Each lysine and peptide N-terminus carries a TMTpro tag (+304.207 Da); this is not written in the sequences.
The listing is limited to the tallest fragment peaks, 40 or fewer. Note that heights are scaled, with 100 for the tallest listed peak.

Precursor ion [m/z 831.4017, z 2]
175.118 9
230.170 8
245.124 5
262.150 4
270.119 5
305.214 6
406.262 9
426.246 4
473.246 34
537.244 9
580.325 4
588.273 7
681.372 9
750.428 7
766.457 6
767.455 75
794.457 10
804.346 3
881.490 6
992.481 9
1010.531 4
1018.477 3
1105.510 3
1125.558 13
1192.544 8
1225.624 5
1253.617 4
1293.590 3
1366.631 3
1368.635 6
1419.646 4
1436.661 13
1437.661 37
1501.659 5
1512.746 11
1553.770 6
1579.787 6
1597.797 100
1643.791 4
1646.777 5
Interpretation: TSSTLSEDQM[Oxidation]SR
Confidence: confident
Mods: oxidation on M10 | Elemental formula: C59[13C]7H113N17[15N]2O28S | Precursor mass error: -0.6 ppm | Cleavages seen: 10 of 11 | Taxon: Mus musculus | Residues whose order the peaks leave open: none
Peak identities: y1 at 175.118, y2 at 262.150, y4 at 537.244, b1 at 406.262, b3 at 580.325, b4 at 681.372, b5 at 794.457, b6 at 881.490, b7 at 1010.531, b8 at 1125.558, b9 at 1253.617, y2-NH3 at 245.124, y4-CH4SO at 473.246, y5-CH4SO at 588.273, y7-CH4SO at 804.346, y9-CH4SO at 1018.477, y10-CH4SO at 1105.510, y11-CH4SO at 1192.544, a5 at 766.457, a9 at 1225.624, cleaved tag at 305.214

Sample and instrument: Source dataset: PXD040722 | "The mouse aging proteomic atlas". Sampled organism(s): Mus musculus. Sample details: strain: C57BL/6J; genotype: wild type; mixed in run: ages 6, 15, 24 and 30 months. Digestion enzyme: trypsin. Instrument = Orbitrap Fusion Lumos.